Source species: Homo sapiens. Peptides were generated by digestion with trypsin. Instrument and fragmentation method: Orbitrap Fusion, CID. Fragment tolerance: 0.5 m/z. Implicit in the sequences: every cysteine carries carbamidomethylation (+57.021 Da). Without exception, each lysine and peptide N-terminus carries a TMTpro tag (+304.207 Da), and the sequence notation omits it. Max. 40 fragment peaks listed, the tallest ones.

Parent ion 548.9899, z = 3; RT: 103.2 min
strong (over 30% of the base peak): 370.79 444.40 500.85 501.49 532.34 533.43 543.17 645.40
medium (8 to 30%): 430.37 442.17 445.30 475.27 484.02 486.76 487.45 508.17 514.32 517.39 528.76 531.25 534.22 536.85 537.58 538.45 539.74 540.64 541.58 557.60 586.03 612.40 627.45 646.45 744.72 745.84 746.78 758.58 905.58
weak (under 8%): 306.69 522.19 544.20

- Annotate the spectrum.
  306.69 b3++
370.79 b4++
442.17 b1
444.40 b5++
475.27 y4
500.85 b6++
514.32 y5-H2O
517.39 y9++
532.34 y5
543.17 precursor-H2O+++
557.60 b7++
586.03 b8++
612.40 b3
627.45 b9-H2O++ or y6-H2O
645.40 y6
646.45 y6 M+1
758.58 y7
905.58 y8

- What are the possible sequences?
  HVAQFLIGTAQR
Confidence: firm, 99%

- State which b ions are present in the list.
  b1, b3, b4, b5, b6, b7 and b8.

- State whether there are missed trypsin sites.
  Zero.

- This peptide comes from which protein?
  Pre-mRNA-splicing factor ATP-dependent RNA helicase DHX16 (DHX16, O60231), residues 25 to 36.

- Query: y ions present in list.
  y4, y5, y6, y7, y8 and y9.